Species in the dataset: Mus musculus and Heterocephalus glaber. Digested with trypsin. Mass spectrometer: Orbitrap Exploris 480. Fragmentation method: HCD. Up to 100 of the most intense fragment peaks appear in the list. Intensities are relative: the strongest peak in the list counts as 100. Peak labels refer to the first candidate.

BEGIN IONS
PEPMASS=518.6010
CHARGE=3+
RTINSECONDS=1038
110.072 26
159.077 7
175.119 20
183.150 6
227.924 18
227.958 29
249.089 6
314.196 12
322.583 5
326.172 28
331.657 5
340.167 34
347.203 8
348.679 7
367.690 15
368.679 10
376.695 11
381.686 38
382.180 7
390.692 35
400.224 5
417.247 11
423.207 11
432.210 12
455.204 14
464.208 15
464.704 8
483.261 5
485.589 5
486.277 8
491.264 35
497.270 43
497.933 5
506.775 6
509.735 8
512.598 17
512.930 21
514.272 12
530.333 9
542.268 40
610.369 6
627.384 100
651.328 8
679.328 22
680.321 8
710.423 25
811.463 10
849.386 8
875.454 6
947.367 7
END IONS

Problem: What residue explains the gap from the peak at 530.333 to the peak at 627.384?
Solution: Subtraction gives 97.051, which matches the residue mass of proline (P) (97.053).

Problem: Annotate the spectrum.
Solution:
- y1 +R, 175.119
- y3 +LE, 417.247
- y4 +I, 530.333
- y5 +P, 627.384
- y5^2, 314.196
- y7 +TM[Oxidation], 875.454
- y8^2 +H, 506.775
- b4, 542.268
- b5 +H, 679.328
- b5^2, 340.167
- b6^2 +T, 390.692
- b7^2 +M[Oxidation], 464.208
- y3-NH3, 400.224
- y6-CH4SO, 710.423
- y7-CH4SO, 811.463
- b5-NH3^2, 331.657
- b6-H2O^2, 381.686
- b6-NH3^2, 382.180
- b7-H2O^2, 455.204
- a4, 514.272
- parent-CH4SO^3, 497.270
- parent-H2O^3, 512.598
- parent-NH3^3, 512.930
- int. TM[Oxidation], 249.089
- imm. H, 110.072

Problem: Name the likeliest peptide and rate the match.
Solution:
  RQQEHTM[Oxidation]PILER - 99%

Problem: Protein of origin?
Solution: Fatty acid synthase (FASN, A0A0N8EUW9, Heterocephalus glaber), residues 1106 to 1117; it is shared, with other genes numbering 1.

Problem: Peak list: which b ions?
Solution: b4, b5, b6 and b7.